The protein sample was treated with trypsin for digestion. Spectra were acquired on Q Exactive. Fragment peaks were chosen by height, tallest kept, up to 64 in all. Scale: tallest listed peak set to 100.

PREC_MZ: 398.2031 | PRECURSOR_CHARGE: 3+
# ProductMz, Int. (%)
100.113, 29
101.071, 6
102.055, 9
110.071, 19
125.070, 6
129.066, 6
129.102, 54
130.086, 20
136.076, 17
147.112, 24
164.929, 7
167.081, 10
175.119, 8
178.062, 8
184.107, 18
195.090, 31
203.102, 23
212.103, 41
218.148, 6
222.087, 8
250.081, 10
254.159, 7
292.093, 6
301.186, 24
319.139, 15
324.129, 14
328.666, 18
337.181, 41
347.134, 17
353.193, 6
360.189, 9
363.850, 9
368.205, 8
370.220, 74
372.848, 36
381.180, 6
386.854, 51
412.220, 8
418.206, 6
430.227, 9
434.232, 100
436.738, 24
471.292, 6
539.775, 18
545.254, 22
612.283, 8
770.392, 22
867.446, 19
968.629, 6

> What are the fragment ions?
102.055 -> immonium E, 129.102 -> y1-H2O, 130.086 -> y1-NH3, 147.112 -> y1, 184.107 -> a2, 212.103 -> b2, 301.186 -> y3, 328.666 -> y6-NH3++, 337.181 -> y6++, 360.189 -> y10+++, 412.220 -> y4-H2O, 430.227 -> y4, 434.232 -> y8++, 539.775 -> y10++, 545.254 -> y5, 770.392 -> y7, 867.446 -> y8

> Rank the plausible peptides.
NPNPPKDEGPK (0.99)